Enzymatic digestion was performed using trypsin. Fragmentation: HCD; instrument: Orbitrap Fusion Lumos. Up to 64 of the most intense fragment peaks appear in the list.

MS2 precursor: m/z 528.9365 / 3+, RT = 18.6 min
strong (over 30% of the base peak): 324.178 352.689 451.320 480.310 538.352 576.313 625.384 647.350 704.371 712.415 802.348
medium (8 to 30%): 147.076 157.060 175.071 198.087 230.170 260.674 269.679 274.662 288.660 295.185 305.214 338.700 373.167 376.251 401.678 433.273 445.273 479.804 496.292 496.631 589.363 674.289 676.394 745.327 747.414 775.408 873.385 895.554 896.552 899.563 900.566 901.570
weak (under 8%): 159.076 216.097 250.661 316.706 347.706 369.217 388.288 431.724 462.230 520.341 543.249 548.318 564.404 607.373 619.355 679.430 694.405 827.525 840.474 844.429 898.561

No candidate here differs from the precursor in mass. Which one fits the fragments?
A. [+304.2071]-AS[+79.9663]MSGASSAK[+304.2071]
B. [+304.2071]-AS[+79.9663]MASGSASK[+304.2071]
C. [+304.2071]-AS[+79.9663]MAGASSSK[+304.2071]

Candidate C: [+304.2071]-AS[+79.9663]MAGASSSK[+304.2071]. b and y ion matches: 4 for A, 8 for B and 12 for C.

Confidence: almost certain, 99%
Interpreted peaks: internal SS-CO (147.076), internal SS-H2O (157.060), internal AS (159.076), internal SS (175.071), internal GAS-H2O (198.087), internal GAS (216.097), y2-H2O²⁺ (260.674), y2²⁺ (269.679), intact tag (305.214), y4-H2O²⁺ (347.706), b1 (376.251), b2-H3PO4 (445.273), y1 (451.320), y2-H2O (520.341), y2 (538.352), b2 (543.249), b3-H3PO4 (576.313), y3-H2O (607.373), y3 (625.384), b4-H3PO4 (647.350), b3 (674.289), y4-H2O (694.405), b5-H3PO4 (704.371), y4 (712.415), b4 (745.327), b6-H3PO4 (775.408), b5 (802.348), y6 (840.474), b6 (873.385)